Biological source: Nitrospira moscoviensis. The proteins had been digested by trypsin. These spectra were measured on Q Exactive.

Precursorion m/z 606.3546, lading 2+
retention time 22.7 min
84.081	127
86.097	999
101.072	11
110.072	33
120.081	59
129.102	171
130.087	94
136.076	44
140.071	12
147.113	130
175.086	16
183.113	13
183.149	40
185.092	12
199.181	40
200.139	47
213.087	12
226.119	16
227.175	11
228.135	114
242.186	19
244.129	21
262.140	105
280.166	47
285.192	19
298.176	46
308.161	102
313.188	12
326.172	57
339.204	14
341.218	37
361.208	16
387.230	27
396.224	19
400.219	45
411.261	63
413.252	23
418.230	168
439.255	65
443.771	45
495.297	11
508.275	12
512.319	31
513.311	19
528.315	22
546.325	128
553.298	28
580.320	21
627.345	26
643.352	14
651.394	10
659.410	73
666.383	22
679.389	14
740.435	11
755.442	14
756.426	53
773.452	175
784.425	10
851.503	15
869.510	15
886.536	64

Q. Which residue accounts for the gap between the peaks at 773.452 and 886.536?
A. Gap of 113.084 observed, consistent with residue mass 113.084 for leucine or isoleucine (L/I).

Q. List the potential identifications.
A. (-17.03)-QTIINIKGVDK
ID confidence: almost certain, 99%
Next best: nothing close

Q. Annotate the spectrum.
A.
Imm-K-NH3	84.081
Imm-L/I	86.097
Imm-Q	101.072
y1-H2O	129.102
y1-NH3	130.087
y1	147.113
a2	185.092
int(II-CO)	199.181
int(IN-CO)	200.139
b2	213.087
int(II)	227.175
int(IN)	228.135
int(IK)	242.186
y2-H2O	244.129
y2	262.140
int(KGV)	285.192
a3	298.176
b3-H2O	308.161
b3	326.172
int(IIN)	341.218
y3	361.208
y7(2+)	387.230
y4-H2O	400.219
a4	411.261
int(NIKG)	413.252
y4	418.230
b4	439.255
y8(2+)	443.771
y5-H2O	528.315
y5	546.325
b5	553.298
y6	659.410
b6	666.383
y7-H2O	755.442
y7-NH3	756.426
y7	773.452
b8	851.503
y8-NH3	869.510
y8	886.536

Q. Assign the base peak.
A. The peak at m/z 86.097 is the ion Imm-L/I, which here means the immonium ion of leucine or isoleucine.